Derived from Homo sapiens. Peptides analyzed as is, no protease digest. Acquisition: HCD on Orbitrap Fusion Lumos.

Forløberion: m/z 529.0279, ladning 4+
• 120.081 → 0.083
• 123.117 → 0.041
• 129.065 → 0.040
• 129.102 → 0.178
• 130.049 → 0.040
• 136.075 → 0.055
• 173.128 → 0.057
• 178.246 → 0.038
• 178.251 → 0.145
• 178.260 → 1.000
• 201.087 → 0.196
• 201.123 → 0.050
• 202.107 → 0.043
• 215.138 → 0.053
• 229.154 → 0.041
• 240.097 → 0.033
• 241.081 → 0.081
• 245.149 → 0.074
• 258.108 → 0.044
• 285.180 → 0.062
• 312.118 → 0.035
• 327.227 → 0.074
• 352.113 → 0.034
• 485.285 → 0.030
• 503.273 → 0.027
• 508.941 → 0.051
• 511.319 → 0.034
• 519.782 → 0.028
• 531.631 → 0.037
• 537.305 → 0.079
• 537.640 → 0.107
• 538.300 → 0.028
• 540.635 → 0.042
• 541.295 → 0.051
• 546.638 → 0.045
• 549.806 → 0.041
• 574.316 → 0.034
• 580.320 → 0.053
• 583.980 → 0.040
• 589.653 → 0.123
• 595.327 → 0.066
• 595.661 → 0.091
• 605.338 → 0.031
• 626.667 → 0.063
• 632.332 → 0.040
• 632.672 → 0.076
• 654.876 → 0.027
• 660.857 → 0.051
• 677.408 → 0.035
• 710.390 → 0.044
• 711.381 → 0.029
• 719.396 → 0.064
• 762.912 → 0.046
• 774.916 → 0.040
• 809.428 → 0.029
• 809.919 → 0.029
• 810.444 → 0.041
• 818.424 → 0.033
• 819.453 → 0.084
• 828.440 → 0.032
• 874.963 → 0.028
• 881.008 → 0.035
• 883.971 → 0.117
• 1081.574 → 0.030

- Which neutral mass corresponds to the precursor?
  First m/z − 1.00728, then × 4: 2112.082 Da.

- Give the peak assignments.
  677.408 b6; 1081.574 b9; 541.295 b9++; 605.338 b10++; 654.876 b11++; 719.396 b12++; 762.912 b13++; 508.941 b13+++; 819.453 b14++; 546.638 b14+++; 883.971 b15++; 589.653 b15+++; 632.332 b16+++; 201.087 y2-H2O; 710.390 b12-H2O++; 810.444 b14-H2O++; 874.963 b15-H2O++; 120.081 Imm-F; 632.672 b16+++ isotope

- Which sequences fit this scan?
  KAVIQHFQEKVESLEQEA, 0.99

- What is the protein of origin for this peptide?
  Amyloid-beta precursor protein (APP, P05067), residues 429 to 446.